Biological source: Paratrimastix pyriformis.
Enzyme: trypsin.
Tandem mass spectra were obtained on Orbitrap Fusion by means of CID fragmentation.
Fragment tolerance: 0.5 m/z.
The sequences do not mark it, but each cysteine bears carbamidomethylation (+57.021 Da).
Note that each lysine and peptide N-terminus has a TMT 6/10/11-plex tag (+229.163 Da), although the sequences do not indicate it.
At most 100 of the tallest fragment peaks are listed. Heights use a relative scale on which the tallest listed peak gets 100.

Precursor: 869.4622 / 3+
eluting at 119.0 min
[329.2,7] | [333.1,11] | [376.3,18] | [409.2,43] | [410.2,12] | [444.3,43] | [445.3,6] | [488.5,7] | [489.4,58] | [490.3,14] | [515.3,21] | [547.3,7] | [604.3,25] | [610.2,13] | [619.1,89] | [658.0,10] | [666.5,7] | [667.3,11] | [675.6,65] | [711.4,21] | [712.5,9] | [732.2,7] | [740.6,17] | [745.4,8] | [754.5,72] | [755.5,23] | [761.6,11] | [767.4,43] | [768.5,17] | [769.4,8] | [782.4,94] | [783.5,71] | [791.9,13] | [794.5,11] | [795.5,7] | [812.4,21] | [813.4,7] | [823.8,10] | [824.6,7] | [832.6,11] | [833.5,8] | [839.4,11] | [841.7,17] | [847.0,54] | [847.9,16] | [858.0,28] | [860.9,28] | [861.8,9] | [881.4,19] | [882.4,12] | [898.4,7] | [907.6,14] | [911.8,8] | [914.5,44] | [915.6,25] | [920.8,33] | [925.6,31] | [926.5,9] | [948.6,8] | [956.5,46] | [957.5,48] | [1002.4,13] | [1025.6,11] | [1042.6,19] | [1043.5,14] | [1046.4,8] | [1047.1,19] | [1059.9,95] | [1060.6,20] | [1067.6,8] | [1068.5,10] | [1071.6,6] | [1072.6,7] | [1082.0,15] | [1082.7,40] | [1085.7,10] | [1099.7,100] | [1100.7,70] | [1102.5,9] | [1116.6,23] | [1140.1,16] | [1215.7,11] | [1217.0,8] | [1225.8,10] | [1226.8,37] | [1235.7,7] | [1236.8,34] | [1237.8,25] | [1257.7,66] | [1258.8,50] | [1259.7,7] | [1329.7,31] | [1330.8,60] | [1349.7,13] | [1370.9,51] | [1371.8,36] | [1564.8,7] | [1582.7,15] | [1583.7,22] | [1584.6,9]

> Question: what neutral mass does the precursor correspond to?
With 1.00728 as the proton mass, (m/z − 1.00728) × 3 = 2605.365 Da.

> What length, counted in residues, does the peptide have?
It has 19 residues.

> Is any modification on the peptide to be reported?
No, there is none to report.

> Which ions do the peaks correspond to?
y1+ = 376.3, y2+ = 489.4, y3+ = 604.3, y4+ = 767.4, y5+ = 914.5, y6+ = 1042.6, y7+ = 1099.7, y8+ = 1236.8, y8++ = 619.1, y9+ = 1349.7, y9++ = 675.6, y11++ = 761.6, y12++ = 841.7, y13++ = 898.4, y14++ = 948.6, y17++ = 1082.0, b1+ = 329.2, b2+ = 444.3, b3+ = 515.3, b5+ = 711.4, b6+ = 812.4, b7+ = 925.6, b8+ = 1085.7, b10+ = 1257.7, b11+ = 1370.9, b12++ = 754.5, b13+ = 1564.8, b14++ = 847.0, b15++ = 920.8, b16++ = 1002.4, b17++ = 1059.9, y6-NH3+ = 1025.6, y9-H2O++ = 666.5, b6-H2O+ = 794.5, b7-H2O+ = 907.6, b8-H2O+ = 1067.6, b12-H2O++ = 745.4, b2+ iso1 = 445.3, y2+ iso1 = 490.3, b5+ iso1 = 712.5, y4+ iso1 = 768.5, b6-H2O+ iso1 = 795.5, b6+ iso1 = 813.4, y5+ iso1 = 915.6, b7+ iso1 = 926.5, y6+ iso1 = 1043.5, y7+ iso1 = 1100.7, y8+ iso1 = 1237.8, b10+ iso1 = 1258.8, b11+ iso1 = 1371.8

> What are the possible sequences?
{"VDAPVTICGDIHGQFYDLK": 0.99}

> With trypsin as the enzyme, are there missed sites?
No missed cleavages.

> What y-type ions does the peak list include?
y1, y2, y3, y4, y5, y6, y7, y8, y9, y11, y12, y13, y14 and y17.

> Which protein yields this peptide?
Serine/threonine-protein phosphatase (PAPYR_9481, A0ABQ8UBW1), residues 50 to 68.